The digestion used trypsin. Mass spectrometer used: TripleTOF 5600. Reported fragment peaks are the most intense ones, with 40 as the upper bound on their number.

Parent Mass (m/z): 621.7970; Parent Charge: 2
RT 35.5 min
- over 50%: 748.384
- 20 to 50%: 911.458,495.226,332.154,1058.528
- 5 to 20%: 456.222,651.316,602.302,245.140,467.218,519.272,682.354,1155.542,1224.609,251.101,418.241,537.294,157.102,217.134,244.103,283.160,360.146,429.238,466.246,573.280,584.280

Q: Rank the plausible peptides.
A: SPFYPNAYAGR (0.99)

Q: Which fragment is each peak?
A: 332.154 b3 | 456.222 y8²⁺ | 466.246 y4 | 495.226 b4 | 651.316 y6 | 748.384 y7 | 1155.542 y10